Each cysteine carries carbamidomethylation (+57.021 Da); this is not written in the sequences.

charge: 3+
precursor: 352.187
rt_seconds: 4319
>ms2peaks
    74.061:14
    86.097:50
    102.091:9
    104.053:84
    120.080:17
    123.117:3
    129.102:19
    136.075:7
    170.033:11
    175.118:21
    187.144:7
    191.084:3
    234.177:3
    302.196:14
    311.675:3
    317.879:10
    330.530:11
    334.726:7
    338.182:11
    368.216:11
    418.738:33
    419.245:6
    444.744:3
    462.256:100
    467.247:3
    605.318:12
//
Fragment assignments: Imm-T at 74.061; Imm-L/I at 86.097; Imm-M at 104.053; Imm-F at 120.080; y1 at 175.118; a2 at 191.084; y5²⁺ at 311.675; y6²⁺ at 368.216; y7²⁺ at 418.738; y8²⁺ at 462.256; y5-NH3 at 605.318
Best hit: MSTLSGFRR 0.99
Molecular formula: C44H75N15O13S
Calculated monoisotopic mass: 1053.5389 Da
Cleavages seen: 5 of 8
Source protein: Glutamine--tRNA ligase (glnS, Q88IU5)
Protein's organism: Pseudomonas putida
Stretches of unproven order: S5-R8

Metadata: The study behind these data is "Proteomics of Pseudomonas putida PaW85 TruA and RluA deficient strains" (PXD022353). The sample analysed here came from Pseudomonas putida KT2440. The sample: strain: PaW85 (KT2440 isogenic); material: whole cells; genotype: rluA deletion; medium: M9 glucose + casamino acids; time: mid-log phase. Cleavage enzyme: trypsin. Source instrument: LTQ Orbitrap XL.